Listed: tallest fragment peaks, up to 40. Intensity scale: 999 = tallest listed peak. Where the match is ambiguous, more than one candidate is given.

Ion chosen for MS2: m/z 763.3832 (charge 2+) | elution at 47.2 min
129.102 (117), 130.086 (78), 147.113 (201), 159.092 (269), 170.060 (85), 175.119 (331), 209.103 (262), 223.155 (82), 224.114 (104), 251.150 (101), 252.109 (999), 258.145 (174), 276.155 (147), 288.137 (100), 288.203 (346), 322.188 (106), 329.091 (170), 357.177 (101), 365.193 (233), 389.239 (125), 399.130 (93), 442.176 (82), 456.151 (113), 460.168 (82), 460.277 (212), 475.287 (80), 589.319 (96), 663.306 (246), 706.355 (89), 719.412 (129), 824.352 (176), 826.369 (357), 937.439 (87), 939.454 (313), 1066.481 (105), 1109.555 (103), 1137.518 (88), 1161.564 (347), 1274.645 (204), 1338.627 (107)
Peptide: (+43.01)-AHLSENELEALEK
Certainty: 90%
Modifications: carbamylation on the N-terminus
Theoretical neutral mass: 1524.7420 Da
Intensity explained: 55%
Cleavages seen: 9 of 12
Protein match: RNA-binding protein 10 (RBM10, P98175)
Protein positions: 794-806
Residues whose order the peaks leave open: S4-E7
Annotation: 129.102 y1-H2O, 130.086 y1-NH3, 147.113 y1, 223.155 int(HL-CO), 224.114 a2, 251.150 int(HL), 252.109 b2, 258.145 y2-H2O, 276.155 y2, 357.177 int(NEL), 365.193 b3, 389.239 y3, 460.168 int(SENE), 460.277 y4, 589.319 y5, 706.355 y12^2, 824.352 b7, 937.439 b8, 1066.481 b9, 1137.518 b10, 1161.564 y10, 1274.645 y11

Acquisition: Organism: Homo sapiens. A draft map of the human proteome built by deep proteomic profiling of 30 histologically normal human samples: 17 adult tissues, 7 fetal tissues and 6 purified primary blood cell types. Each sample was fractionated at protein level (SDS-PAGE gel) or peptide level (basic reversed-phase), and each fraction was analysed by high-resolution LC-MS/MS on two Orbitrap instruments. Sample conditions: clinical group: histologically normal; time: adult; material: monocytes; extract: basic reversed-phase peptide fractionation; method: basic reversed-phase fractionation, LTQ Orbitrap Elite; fraction: 12. The digestion used trypsin. Note that fragmentation was by HCD.